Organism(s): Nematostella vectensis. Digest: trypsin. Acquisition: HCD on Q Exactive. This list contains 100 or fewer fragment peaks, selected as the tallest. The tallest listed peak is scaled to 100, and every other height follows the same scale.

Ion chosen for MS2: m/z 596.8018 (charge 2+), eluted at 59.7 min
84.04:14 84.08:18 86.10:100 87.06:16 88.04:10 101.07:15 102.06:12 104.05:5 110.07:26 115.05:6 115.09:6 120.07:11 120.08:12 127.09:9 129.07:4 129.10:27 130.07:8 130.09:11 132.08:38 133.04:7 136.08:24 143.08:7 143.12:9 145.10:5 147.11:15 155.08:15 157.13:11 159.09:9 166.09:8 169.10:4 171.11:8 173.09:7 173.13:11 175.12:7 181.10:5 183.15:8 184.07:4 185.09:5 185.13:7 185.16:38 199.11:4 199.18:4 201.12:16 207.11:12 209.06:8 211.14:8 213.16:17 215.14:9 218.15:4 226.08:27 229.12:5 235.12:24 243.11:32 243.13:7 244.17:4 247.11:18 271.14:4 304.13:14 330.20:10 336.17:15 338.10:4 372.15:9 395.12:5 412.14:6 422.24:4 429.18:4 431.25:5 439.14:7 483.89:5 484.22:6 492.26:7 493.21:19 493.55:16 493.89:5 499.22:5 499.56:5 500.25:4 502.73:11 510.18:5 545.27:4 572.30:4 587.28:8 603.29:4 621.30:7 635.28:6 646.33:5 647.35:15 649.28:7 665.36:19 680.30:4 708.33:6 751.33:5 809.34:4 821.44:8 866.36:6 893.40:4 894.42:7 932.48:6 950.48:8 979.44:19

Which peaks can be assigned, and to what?
- 84.04: Imm-E-H2O
- 86.10: Imm-L/I
- 87.06: a1
- 101.07: Imm-Q
- 102.06: y1-H2O
- 110.07: Imm-H
- 120.07: y1
- 215.14: y2-H2O
- 226.08: b2-NH3
- 243.11: b2
- 330.20: y3
- 336.17: int PHT
- 372.15: b3
- 412.14: b4-NH3
- 429.18: b4
- 431.25: y4
- 647.35: y6-H2O
- 665.36: y6
- 821.44: y8
- 932.48: y9-H2O
- 950.48: y9

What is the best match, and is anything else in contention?
NQEGVPHTPLT
Assignment confidence: high, 99%

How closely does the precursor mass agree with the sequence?
The m/z calculates to 596.8015, so the error is +0.5 ppm.